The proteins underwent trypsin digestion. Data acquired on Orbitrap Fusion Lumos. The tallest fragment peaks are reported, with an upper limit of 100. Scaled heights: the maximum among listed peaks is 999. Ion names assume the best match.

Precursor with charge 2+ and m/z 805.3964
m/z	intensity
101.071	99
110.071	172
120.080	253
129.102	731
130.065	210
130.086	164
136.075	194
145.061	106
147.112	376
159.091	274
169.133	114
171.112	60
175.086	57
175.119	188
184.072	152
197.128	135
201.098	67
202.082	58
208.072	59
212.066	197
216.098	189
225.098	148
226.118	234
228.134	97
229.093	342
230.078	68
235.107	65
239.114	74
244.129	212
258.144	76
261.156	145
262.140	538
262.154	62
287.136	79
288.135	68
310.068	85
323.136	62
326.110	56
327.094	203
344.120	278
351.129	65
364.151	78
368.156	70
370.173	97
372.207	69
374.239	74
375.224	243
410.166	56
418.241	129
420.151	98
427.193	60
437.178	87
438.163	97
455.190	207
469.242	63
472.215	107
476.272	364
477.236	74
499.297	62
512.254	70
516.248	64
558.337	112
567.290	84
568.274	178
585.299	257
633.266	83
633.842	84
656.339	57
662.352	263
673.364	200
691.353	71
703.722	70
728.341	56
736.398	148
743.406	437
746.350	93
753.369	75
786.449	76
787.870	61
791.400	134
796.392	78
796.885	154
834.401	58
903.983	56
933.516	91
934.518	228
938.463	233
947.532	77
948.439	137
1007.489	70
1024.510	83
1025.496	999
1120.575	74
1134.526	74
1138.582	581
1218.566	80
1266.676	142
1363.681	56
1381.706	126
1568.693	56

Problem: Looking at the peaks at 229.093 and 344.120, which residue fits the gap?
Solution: Here the gap is 115.027, a match for aspartate (D) with its residue mass of 115.027.

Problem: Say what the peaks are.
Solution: 120.08 imm. F, 129.10 y1-H2O, 130.09 y1-NH3, 147.11 y1, 159.09 imm. W, 201.10 a2, 202.08 internal ND-CO, 212.07 b2-NH3, 229.09 b2, 230.08 internal ND, 235.11 internal SF, 244.13 y2-H2O, 262.14 y2, 288.14 internal WT, 326.11 b3-H2O, 327.09 b3-NH3, 344.12 b3, 364.15 internal SFE, 375.22 y3, 455.19 b4-NH3, 472.22 b4, 476.27 y4, 477.24 internal ISFE, 516.25 internal WTIN(deam), 567.29 b5-H2O, 568.27 b5-NH3, 585.30 b5, 633.84 y10(2+), 662.35 y5, 691.35 y11(2+), 791.40 y6, 796.39 precursor-H2O(2+), 796.89 precursor-NH3(2+), 938.46 y7, 948.44 b8, 1007.49 y8-H2O, 1025.50 y8, 1120.58 y9-H2O, 1134.53 b9, 1138.58 y9, 1266.68 y10, 1363.68 y11-H2O, 1381.71 y11

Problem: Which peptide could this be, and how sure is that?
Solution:
1. NNDKISFEWTIN(deam)K (very strong)

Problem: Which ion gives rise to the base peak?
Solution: Ion: y8. m/z: 1025.496. Corresponds to the last 8 residues (SFEWTINK), charge 1+.

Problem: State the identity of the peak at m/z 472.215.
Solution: Assignment for m/z 472.215: b4, i.e. the first 4 residues (NNDK), charge 1+.